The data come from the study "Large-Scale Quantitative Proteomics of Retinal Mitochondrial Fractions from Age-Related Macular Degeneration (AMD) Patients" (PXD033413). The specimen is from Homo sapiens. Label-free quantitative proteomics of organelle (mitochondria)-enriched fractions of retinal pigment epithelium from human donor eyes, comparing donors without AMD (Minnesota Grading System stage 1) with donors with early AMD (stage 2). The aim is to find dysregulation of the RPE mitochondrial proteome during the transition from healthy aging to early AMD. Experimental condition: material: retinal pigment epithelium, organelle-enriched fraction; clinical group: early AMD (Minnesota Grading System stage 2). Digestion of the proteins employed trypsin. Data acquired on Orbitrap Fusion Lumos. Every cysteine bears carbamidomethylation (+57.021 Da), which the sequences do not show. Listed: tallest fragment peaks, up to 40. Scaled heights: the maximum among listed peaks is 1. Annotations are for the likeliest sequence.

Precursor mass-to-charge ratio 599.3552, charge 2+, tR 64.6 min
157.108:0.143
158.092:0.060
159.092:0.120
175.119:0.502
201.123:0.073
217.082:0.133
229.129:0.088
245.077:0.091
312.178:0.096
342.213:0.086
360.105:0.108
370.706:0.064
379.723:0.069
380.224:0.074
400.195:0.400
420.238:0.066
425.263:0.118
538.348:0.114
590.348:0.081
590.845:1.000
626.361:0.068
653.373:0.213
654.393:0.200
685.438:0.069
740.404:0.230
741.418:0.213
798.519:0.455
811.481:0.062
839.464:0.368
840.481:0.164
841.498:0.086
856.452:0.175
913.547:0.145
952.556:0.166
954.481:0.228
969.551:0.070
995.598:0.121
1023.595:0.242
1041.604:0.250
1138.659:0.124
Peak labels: 175.119 [y1] | 685.438 [y6] | 798.519 [y7] | 913.547 [y8] | 1041.604 [y9] | 400.195 [b3] | 626.361 [b5] | 740.404 [b6] | 370.706 [b6²⁺] | 839.464 [b7] | 420.238 [b7²⁺] | 952.556 [b8] | 1023.595 [b9] | 157.108 [y1-H2O] | 158.092 [y1-NH3] | 229.129 [y2-NH3] | 342.213 [y3-NH3] | 811.481 [a7] | 995.598 [a9] | 590.348 [precursor-H2O²⁺] | 590.845 [precursor-NH3²⁺]
Best hit: RQDLLNVLAR [0.99]
Molecular formula: C51H92N18O15
Error: -2.6 ppm
Intensity explained: 65%
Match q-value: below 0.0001
Protein match: PAT complex subunit CCDC47 (CCDC47, Q96A33)
Neutral mass: 1196.696 Da
Residues whose order the peaks leave open: none